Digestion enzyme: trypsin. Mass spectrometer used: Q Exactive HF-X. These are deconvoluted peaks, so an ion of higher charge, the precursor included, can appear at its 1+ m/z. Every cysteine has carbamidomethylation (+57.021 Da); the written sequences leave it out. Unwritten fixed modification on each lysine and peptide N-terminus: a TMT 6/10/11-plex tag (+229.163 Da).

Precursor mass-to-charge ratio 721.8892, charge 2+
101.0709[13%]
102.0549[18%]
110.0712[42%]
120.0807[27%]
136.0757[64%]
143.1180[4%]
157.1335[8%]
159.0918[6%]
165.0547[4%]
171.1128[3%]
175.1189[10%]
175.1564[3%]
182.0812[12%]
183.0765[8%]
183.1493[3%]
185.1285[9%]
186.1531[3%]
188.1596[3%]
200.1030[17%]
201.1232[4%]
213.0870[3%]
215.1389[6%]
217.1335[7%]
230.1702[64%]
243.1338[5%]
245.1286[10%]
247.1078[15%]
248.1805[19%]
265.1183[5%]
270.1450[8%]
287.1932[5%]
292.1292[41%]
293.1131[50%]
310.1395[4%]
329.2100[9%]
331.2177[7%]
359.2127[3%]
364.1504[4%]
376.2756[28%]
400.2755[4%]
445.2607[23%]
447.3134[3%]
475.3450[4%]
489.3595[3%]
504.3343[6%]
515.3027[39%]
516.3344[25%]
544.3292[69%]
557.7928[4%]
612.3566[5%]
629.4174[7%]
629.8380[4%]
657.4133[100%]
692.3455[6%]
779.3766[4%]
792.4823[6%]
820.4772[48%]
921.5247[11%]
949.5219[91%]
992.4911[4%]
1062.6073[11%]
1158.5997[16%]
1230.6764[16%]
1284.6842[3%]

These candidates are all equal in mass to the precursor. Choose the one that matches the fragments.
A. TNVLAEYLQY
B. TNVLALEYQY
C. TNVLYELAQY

C. Ion types: b and y; matched: 6 for A, 6 for B and 9 for C.

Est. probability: 0.99
Identified fragments: imm. Q 101.0709; imm. E 102.0549; imm. Y 136.0757; internal-LA-28 157.1335; y1 182.0812; internal-LA 185.1285; internal-AQ 200.1030; internal-EL-28 215.1389; intact tag 230.1702; internal-EL 243.1338; y2-18 292.1292; y2-17 293.1131; y2 310.1395; b1 331.2177; y3-17 364.1504; b2 445.2607; a3 516.3344; b3 544.3292; a4 629.4174; b4 657.4133; a5 792.4823; b5 820.4772; a6 921.5247; b6 949.5219; b7 1062.6073